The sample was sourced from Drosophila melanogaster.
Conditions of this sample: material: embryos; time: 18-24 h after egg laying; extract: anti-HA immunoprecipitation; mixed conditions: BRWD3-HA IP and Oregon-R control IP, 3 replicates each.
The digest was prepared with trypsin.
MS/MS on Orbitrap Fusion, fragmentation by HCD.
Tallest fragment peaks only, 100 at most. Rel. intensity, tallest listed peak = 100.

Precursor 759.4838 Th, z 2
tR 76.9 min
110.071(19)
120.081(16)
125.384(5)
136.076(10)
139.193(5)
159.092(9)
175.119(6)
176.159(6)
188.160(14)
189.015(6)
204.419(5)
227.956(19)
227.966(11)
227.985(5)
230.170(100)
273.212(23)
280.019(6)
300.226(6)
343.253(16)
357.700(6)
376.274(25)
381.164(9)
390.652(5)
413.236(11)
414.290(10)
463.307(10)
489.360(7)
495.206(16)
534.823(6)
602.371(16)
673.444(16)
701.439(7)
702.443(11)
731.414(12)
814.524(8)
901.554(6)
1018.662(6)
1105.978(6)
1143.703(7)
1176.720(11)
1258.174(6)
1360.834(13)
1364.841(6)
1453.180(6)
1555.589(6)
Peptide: [TMT6plex]-LASTVISQLK[TMT6plex], probability 99%
Modifications: a TMT 6/10/11-plex tag on the N-terminus and a TMT 6/10/11-plex tag on K10; Calculated monoisotopic mass: 1516.9594 Da; Cleavages seen: 8 of 9; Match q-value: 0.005; Source protein: Leucine-rich PPR motif-containing protein, mitochondrial (bsf, Q9VJ86); Organism: Drosophila melanogaster; Precursor neutral mass: 1516.953 Da; Order taken from the database: S3-T4
Fragment assignments: tag ion = 230.170, b_1 = 343.253, y_1 = 376.274, b_2 = 414.290, y_2 = 489.360, b_4 = 602.371, a_5 = 673.444, b_5 = 701.439, b_6 = 814.524, b_7 = 901.554